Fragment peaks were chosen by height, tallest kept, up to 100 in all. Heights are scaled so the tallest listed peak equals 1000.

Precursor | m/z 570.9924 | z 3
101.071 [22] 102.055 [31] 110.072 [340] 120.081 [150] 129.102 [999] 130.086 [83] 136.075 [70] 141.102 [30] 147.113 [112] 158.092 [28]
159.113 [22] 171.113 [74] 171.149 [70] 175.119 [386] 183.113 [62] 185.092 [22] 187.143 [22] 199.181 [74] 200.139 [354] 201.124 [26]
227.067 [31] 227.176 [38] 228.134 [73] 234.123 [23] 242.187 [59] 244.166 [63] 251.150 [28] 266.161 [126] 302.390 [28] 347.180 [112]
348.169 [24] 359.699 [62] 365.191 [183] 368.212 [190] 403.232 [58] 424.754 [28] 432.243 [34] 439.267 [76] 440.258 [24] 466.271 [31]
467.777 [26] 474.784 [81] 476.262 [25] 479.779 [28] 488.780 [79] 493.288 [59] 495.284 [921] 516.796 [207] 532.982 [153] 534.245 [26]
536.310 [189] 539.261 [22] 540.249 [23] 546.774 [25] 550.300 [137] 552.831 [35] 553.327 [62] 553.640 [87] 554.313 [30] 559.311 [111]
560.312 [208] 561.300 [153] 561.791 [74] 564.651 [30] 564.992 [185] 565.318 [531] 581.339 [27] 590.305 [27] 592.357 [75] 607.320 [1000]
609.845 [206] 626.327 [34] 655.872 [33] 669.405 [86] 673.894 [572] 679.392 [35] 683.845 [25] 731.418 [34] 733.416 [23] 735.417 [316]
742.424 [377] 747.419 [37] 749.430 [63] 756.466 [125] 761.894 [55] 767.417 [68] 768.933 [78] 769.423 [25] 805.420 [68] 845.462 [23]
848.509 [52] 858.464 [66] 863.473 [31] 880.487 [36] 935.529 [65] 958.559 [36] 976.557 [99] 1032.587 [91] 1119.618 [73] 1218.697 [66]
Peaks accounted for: 110.07 (H immonium) | 120.08 (F immonium) | 158.09 (y1-NH3) | 175.12 (y1) | 183.11 (int(SL-H2O)) | 185.09 (int(SP)) | 200.14 (a2) | 201.12 (int(SL)) | 228.13 (b2) | 242.19 (int(LK)) | 251.15 (int(LH)) | 266.16 (int(HK)) | 347.18 (b3-H2O) | 348.17 (b3-NH3) | 359.70 (y6-NH3++) | 365.19 (b3) | 368.21 (y6++) | 403.23 (y3) | 424.75 (y7++) | 432.24 (b8++) | 476.26 (b4-NH3) | 479.78 (b9-H2O++) | 488.78 (b9++) | 493.29 (b4) | 495.28 (y13+++) | 516.80 (y9++) | 532.98 (y14+++) | 550.30 (y4) | 552.83 (b10++) | 560.31 (y10++) | 564.99 (parent-H2O+++) | 565.32 (parent-NH3+++) | 581.34 (b11++) | 592.36 (b5) | 607.32 (y5) | 609.85 (y11++) | 673.89 (y12++) | 679.39 (b6) | 733.42 (y13-H2O++) | 735.42 (y6) | 742.42 (y13++) | 768.93 (b14++) | 845.46 (b8-H2O) | 848.51 (y7) | 863.47 (b8) | 935.53 (y8) | 958.56 (b9-H2O) | 976.56 (b9) | 1032.59 (y9) | 1119.62 (y10) | 1218.70 (y11)
Best match: NLHKVSPSLKGFLDR
Certainty: firm
Other possibilities: none
Precursor mass error: -1.4 ppm; Bonds covered: 13 of 14; Species: Homo sapiens; Neutral mass: 1709.955 Da; Residues the ladder does not order: L13-D14

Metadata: Sample species: Homo sapiens. Sample details: material: cultured breast cancer cells. The proteins were cleaved with trypsin. The peptide ions were fragmented by HCD.